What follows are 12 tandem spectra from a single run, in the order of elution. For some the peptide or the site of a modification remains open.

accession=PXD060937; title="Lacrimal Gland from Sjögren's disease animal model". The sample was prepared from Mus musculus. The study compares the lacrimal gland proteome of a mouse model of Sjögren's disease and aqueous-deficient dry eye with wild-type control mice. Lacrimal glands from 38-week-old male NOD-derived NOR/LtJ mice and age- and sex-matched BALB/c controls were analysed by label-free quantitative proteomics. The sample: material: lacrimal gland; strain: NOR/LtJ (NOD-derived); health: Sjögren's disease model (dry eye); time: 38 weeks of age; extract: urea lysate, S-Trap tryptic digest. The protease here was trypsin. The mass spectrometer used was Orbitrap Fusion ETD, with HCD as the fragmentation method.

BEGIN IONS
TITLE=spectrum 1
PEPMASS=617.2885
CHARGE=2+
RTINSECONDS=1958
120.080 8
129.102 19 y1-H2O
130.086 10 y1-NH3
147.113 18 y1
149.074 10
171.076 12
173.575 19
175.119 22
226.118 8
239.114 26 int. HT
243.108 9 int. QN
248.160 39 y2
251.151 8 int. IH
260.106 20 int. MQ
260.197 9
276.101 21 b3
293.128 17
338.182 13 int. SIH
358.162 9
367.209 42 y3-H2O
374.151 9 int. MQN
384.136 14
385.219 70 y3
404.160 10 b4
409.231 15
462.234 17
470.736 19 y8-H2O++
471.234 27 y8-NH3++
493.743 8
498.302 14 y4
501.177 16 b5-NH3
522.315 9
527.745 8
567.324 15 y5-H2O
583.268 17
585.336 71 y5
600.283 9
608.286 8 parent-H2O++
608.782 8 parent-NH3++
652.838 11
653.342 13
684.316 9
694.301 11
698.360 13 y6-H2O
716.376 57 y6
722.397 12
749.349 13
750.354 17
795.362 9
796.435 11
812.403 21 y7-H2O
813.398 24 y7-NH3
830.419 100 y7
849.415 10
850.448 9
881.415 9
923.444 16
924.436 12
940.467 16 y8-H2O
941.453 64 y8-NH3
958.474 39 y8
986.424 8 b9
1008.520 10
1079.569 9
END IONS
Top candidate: SGMQNMSIHTK
Conf.: almost certain, 99%
Mods: none
Intensity explained: 68%
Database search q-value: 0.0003
Specificity: one end was not made by the enzyme
Residues whose order the peaks leave open: S1-M3

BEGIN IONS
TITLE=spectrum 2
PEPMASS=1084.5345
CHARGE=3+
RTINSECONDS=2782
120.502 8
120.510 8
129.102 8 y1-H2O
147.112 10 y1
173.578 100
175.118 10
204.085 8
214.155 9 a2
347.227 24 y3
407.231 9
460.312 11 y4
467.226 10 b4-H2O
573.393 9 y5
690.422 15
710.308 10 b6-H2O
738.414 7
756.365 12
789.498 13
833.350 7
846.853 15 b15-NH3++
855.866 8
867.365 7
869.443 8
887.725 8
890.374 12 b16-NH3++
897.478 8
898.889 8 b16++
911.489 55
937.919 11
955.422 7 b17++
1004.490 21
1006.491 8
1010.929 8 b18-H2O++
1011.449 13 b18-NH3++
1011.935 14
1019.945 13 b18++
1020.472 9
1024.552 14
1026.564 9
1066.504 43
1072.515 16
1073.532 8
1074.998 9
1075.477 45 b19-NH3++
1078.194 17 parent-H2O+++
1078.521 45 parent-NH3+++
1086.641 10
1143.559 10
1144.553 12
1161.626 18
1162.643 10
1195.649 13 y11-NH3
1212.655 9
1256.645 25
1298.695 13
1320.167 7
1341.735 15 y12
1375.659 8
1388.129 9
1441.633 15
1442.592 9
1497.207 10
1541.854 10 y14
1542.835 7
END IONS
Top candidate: QLQDQDKDKEDDGGHSLEQPGQQTLISLK as its M+1 isotope
Conf.: highly likely, 90%
Mods: none
Intensity explained: 33%
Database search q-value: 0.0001
Residues whose order the peaks leave open: Q1-H15, Q19-T24, S27-L28

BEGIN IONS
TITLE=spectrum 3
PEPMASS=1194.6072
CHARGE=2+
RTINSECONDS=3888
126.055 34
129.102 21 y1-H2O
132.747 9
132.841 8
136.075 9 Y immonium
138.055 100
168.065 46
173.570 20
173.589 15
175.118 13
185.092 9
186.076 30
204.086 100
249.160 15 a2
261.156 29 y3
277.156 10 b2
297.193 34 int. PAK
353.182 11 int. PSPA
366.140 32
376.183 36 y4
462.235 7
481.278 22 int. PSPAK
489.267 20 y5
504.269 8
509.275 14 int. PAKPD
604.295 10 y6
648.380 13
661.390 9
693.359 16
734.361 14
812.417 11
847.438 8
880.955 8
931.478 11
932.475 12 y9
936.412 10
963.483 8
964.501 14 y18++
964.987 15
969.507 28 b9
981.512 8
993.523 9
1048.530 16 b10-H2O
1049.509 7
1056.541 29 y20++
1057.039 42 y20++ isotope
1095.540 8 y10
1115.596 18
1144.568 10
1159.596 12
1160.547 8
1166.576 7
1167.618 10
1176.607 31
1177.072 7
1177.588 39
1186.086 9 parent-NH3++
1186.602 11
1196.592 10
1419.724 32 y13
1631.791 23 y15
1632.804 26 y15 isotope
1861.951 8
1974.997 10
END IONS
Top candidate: YLPSPAKPDPNLYNTLDLN(deam)GGK
Conf.: highly likely, 90%
Mods: deamidation on N19
Intensity explained: 38%
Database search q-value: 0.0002
Residues whose order the peaks leave open: Y1-L2, P3-S4, P5-K7, P8-D9, P10-L12, N14-L16, G20-K22

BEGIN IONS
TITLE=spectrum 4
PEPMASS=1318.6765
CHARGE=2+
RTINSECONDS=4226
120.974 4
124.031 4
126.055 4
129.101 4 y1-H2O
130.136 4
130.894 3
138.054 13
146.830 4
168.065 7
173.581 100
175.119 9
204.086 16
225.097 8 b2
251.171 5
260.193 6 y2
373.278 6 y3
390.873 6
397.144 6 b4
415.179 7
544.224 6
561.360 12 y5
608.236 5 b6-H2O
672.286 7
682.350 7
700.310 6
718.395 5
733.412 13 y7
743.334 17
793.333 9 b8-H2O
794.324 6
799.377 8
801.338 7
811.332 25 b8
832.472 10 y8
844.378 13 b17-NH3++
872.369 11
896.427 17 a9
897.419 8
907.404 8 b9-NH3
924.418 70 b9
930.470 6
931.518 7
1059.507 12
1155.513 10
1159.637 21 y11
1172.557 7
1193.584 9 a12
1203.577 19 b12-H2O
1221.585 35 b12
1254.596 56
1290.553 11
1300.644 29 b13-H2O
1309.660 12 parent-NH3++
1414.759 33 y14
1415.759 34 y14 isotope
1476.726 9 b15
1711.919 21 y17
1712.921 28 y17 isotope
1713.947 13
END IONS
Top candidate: HSGN(deam)QTGQLPSLPSAPMVVGDSTILK as its M+1 isotope
Conf.: highly likely, 85%
Runners-up: other (less likely, 15%)
Mods: deamidation on N4
Intensity explained: 54%
Residues whose order the peaks leave open: H1-S2, G3-N4, Q5-Q8, P10-L12, P13-A15, P16-V18, G20-D21, S22-T23, L25-K26

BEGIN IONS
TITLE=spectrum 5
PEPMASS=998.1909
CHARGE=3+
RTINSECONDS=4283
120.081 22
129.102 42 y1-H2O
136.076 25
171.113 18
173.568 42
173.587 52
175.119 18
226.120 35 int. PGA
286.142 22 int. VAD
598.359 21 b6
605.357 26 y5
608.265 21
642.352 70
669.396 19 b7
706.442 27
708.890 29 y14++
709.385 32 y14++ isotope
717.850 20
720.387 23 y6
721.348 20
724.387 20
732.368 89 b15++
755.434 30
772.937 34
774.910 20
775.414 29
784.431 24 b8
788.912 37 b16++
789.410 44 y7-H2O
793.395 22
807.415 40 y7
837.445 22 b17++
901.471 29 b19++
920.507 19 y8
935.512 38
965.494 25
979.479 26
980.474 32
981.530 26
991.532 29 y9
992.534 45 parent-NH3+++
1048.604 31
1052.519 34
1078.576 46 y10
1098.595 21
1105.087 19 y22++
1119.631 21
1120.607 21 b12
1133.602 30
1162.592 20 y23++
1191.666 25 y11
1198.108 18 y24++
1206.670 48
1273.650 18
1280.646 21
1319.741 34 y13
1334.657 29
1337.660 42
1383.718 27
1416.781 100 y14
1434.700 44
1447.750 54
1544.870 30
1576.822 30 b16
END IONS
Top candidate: KVADALAN(deam)AAGHLDDLPGALSALSDLHAHK
Conf.: highly likely, 90%
Mods: deamidation on N8
Intensity explained: 46%
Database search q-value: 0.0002
Residues whose order the peaks leave open: K1-L6, A9-H12, L13-D15, G18-A19, L26-K30

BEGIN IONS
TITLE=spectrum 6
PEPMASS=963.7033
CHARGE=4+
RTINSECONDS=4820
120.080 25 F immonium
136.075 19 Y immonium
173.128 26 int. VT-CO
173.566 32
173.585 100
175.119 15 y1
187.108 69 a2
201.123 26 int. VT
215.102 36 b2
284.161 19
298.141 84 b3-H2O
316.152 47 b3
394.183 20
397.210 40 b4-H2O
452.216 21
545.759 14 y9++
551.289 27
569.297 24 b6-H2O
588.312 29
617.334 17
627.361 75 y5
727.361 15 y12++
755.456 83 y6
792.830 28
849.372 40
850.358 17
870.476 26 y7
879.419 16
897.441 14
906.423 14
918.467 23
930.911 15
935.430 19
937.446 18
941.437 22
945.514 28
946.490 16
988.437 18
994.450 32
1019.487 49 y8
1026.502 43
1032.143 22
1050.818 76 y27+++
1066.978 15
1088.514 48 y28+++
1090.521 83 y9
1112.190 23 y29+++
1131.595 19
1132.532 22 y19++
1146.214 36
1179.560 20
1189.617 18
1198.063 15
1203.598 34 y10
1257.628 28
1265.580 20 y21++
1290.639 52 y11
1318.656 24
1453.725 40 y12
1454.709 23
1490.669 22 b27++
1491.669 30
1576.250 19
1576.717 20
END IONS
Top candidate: DVTVTAIGIGDMFHETHESENLYSIAC(mmts)DKPQQVR as its M+2 isotope
Conf.: almost certain, 99%
Mods: methylthio (MMTS) blocking on C27
Intensity explained: 54%
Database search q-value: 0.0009
Residues whose order the peaks leave open: D1-V2, V4-T5, G8-F13, H14-E15, T16-L22, P30-V33

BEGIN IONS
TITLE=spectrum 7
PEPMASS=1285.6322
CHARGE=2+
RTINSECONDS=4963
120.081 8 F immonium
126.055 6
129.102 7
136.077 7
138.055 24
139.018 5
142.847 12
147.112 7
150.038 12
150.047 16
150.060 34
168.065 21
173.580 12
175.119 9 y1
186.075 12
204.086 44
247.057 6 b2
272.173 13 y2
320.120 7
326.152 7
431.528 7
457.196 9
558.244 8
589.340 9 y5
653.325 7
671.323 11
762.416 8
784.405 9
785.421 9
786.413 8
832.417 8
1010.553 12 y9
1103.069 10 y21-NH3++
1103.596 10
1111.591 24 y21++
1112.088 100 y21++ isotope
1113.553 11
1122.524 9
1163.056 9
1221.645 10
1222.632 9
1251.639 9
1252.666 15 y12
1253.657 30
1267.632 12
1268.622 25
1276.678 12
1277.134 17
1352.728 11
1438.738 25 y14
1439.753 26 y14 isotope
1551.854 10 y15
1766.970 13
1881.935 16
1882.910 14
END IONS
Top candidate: C(mmts)PTPPMMTLISVGGQHQGVFGLPR as its M+1 isotope
Conf.: highly likely, 90%
Mods: methylthio (MMTS) blocking on C1
Intensity explained: 34%
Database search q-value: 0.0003
Residues whose order the peaks leave open: C1-P2, P4-L9, S11-V12, G13-Q15, H16-V19, F20-L22

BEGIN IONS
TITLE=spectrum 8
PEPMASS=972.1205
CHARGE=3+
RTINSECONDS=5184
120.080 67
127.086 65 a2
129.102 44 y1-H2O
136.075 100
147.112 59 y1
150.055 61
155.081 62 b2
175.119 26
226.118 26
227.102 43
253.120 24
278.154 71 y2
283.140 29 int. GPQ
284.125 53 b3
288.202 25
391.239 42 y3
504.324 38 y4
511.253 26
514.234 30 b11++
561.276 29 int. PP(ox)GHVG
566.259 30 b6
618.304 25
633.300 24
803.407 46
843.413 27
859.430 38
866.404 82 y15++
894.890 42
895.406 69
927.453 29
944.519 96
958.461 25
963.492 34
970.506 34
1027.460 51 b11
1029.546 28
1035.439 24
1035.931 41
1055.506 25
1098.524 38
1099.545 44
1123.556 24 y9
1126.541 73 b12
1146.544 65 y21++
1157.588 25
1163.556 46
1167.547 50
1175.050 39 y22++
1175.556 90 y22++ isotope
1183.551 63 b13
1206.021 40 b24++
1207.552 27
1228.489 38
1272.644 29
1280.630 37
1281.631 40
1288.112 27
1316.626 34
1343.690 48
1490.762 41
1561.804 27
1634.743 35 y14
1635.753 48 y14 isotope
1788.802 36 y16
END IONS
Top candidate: GPEGPQGPP(ox)GHVGPP(ox)GPDEC(mmts)EILDIIMK
Conf.: more likely than not, 65%
Runners-up: other (less likely, 35%)

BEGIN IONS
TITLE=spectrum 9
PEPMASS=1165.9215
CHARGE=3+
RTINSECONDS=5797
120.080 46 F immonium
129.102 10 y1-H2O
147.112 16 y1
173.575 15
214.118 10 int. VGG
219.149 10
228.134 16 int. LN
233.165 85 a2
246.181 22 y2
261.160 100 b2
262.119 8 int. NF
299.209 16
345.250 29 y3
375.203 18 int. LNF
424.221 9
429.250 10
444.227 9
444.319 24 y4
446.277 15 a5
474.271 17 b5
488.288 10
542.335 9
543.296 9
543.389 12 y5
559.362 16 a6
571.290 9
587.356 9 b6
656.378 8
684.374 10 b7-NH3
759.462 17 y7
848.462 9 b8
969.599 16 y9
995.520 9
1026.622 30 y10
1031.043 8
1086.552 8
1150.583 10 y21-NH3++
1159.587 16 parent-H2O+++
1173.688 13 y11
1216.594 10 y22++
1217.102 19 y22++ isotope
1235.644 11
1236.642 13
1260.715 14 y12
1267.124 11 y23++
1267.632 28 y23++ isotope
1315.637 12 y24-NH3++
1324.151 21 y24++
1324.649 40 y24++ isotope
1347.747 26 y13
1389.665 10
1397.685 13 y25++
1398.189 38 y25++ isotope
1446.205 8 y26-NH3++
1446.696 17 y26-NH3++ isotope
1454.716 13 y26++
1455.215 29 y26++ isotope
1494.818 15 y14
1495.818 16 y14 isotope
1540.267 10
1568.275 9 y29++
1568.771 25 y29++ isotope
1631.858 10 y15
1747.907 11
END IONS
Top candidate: LFVGGLNFNTDEQALEDHFSSFGPISEVVVVK as its M+1 isotope
Conf.: highly likely, 90%
Mods: none
Intensity explained: 83%
Residues whose order the peaks leave open: L1-F2, D11-D17, P24-I25, S26-E27

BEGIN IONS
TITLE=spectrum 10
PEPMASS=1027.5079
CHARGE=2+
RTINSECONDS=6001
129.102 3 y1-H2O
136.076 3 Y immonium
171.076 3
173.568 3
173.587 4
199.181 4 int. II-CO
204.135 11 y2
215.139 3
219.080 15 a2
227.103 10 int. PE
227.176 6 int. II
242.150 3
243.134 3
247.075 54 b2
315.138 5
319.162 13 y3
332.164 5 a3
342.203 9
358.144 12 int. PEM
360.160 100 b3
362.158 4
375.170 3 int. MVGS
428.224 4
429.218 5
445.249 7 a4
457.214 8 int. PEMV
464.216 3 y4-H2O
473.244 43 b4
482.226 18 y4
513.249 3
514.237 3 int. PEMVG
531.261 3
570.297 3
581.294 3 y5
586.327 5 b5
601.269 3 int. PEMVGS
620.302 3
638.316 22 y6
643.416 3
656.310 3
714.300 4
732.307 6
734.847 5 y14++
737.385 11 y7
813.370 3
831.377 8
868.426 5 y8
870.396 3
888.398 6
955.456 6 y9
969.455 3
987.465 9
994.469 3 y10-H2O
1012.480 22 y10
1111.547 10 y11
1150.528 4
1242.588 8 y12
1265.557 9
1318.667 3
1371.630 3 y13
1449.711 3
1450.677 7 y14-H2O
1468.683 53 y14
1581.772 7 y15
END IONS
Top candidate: DMIILPEMVGSMVGVYN(deam)GK
Conf.: almost certain, 99%
Mods: deamidation on N17
Intensity explained: 80%
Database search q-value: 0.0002
Residues whose order the peaks leave open: D1-M2, G18-K19

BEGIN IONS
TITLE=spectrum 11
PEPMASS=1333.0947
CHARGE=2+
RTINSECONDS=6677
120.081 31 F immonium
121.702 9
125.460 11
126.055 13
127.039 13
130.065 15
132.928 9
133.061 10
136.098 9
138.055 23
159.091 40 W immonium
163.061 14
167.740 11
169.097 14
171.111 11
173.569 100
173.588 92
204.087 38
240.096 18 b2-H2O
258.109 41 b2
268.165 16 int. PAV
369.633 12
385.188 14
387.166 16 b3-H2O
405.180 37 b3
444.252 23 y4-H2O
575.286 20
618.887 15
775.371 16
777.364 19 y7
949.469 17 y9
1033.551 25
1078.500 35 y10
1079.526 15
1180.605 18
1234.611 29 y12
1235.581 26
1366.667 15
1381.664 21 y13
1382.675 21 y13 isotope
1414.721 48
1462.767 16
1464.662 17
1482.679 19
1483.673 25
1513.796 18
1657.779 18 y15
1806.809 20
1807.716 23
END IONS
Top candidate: EQFWPAVC(mmts)EFFGVEATGEESSIR as its M+1 isotope
Conf.: highly likely, 90%
Mods: methylthio (MMTS) blocking on C8
Intensity explained: 34%
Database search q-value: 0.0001
Residues whose order the peaks leave open: E1-Q2, W4-C8, E9-F10, G12-V13, A15-T16, G17-R23

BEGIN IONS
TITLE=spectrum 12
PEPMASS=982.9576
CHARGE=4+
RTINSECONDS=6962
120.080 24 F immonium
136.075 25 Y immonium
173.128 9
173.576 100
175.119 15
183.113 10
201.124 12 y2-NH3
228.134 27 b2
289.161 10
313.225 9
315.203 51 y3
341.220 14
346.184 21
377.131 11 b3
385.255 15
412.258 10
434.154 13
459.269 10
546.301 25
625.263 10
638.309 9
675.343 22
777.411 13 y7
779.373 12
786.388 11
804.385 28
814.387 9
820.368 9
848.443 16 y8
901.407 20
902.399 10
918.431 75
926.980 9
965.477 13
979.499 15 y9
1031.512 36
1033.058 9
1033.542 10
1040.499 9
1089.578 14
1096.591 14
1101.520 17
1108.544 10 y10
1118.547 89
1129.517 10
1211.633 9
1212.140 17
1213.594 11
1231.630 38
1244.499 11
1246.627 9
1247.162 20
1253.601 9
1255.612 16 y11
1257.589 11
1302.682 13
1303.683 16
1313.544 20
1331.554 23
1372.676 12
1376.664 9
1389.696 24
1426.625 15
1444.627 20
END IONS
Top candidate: INC(mmts)VAPGTIYSQTAVDNYGEMGQTLFEMAFDSIPAK as its M+1 isotope
Conf.: about even, 55%
Runners-up: other (about even, 45%)